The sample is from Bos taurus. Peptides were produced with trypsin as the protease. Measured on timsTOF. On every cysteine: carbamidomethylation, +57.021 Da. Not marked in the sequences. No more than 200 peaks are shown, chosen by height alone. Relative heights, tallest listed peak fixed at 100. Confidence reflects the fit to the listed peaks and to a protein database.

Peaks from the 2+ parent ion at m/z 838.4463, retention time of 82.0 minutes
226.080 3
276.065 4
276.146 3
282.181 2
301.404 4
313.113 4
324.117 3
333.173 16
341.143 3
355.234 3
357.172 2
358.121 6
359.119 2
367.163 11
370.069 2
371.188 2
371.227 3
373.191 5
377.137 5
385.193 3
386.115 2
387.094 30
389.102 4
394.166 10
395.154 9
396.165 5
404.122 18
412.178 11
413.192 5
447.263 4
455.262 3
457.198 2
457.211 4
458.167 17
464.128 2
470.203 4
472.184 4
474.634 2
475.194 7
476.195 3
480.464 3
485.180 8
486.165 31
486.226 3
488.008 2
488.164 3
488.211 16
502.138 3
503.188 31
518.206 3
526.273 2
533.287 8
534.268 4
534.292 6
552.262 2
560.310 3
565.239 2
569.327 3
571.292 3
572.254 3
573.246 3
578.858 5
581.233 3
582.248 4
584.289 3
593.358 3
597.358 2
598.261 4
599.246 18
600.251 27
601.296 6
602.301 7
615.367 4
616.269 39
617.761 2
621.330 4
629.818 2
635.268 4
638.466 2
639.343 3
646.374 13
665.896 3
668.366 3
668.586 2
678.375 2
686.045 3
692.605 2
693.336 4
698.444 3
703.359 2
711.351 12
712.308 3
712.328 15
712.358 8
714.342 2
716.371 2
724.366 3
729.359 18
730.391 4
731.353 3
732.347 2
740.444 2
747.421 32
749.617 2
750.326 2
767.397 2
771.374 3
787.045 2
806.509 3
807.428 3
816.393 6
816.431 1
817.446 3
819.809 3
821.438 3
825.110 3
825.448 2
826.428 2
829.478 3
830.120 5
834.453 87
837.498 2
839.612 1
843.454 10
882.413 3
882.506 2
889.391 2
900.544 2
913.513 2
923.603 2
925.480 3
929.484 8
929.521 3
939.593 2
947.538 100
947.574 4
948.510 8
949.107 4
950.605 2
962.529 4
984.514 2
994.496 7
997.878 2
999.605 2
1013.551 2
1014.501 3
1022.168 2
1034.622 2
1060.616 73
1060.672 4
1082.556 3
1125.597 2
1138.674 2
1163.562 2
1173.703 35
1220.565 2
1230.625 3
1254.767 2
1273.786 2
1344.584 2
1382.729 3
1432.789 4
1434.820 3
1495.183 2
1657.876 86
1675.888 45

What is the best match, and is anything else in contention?
  QDCVLLLSTISLGEK	0.99

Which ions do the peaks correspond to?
[(333.17, "y3 +GEK"), (533.29, "y5 +SL"), (646.37, "y6 +I"), (747.42, "y7 +T"), (834.45, "y8 +S"), (947.54, "y9 +L"), (1060.62, "y10 +L"), (1173.70, "y11 +L"), (1432.79, "y13 +CV"), (404.12, "b3 +QDC"), (503.19, "b4 +V"), (616.27, "b5 +L"), (729.36, "b6 +L"), (929.48, "b8 +LS"), (1230.63, "b11 +TIS"), (730.39, "y7-NH3"), (816.43, "y8-H2O"), (929.52, "y9-H2O"), (1254.77, "y12-H2O"), (226.08, "b2-H2O"), (386.12, "b3-H2O"), (387.09, "b3-NH3"), (485.18, "b4-H2O"), (486.17, "b4-NH3"), (598.26, "b5-H2O"), (599.25, "b5-NH3"), (711.35, "b6-H2O"), (712.33, "b6-NH3"), (1125.60, "b10-H2O"), (1382.73, "b13-H2O"), (475.19, "a4"), (1675.89, "precursor"), (276.07, "DC internal"), (371.23, "ISLG internal"), (373.19, "CVL internal"), (488.21, "DCVL internal"), (476.20, "a4 13C"), (712.36, "b6-H2O 13C")]

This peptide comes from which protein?
Nucleoplasmin-2 (NPM2, D2DSG3), residues 40 to 54.

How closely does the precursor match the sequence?
m/z (calc) = 838.4504; error = -4.9 ppm.

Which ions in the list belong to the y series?
y3, y5, y6, y7, y8, y9, y10, y11 and y13.

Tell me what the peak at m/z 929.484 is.
m/z 929.484 is due to b8, that is, the first 8 residues (QDCVLLLS), charge 1+.